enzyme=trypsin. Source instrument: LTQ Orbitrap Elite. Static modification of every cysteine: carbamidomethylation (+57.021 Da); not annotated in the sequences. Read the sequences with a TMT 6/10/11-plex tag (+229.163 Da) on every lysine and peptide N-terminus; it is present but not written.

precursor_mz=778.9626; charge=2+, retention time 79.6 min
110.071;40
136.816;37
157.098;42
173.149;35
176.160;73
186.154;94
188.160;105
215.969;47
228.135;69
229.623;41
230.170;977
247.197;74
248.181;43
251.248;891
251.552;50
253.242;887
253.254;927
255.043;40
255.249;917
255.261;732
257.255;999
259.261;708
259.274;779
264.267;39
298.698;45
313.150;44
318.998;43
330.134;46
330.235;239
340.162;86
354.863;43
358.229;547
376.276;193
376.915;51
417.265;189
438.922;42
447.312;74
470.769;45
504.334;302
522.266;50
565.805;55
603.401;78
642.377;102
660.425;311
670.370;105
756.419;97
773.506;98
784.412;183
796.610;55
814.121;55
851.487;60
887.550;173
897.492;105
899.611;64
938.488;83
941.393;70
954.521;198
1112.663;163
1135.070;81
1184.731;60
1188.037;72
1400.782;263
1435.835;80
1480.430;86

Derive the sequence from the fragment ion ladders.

The 2+ precursor at m/z 778.9626 corresponds to a neutral mass of 1555.911 Da.

The y series goes from the C-terminus, and its starting value is water plus a proton (19.018):
y1 376.276: +357.258 = K(+229.16)
y2 504.334: +128.058 = Q
y3 603.401: +99.067 = V
y4 660.425: +57.024 = G
y5 773.506: +113.081 = L/I
y6 887.550: +114.044 = N
y8 1112.663: +225.113 = a gap that could be P + Q
Interval from the last y ion to the full peptide (MH+): 444.25 = a gap that could be N + T, or Q + S, after taking off the terminal +229.16

b series | from N-terminus | start H+ (1.007):
b1 358.229: +357.222 = Q with the terminal +229.16
b? 670.370: +312.141 = a stretch that the mass alone does not identify
b? 784.412: +114.042 = N
b? 897.492: +113.080 = L/I
b? 954.521: +57.029 = G
Spacing between the final b ion and MH+ minus water: 584.39 = a stretch that the mass alone does not identify

The complement of y 1112.663 lies 87.03 from b 358.229: S

These steps get as far as QS<gap 225.113>NLGVQK, leaving the gaps open. L = Leu or Ile.

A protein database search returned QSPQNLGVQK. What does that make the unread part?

PQ accounts for the 225.113 gap (calc. 225.111).
Its calculated mass is 1555.909 Da, and the precursor gives 1555.911.

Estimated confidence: 99%
Ions assigned:
tag ion	230.170
b1	358.229
y4	660.425
y2	504.334
a1	330.235
b7	954.521
y1	376.276
a2	417.265
b5	784.412
y6	887.550
y8	1112.663
b4	670.370
b6	897.492
a4	642.377
y5	773.506
a5	756.419
int. PQN	340.162
y3	603.401
int. SPQ	313.150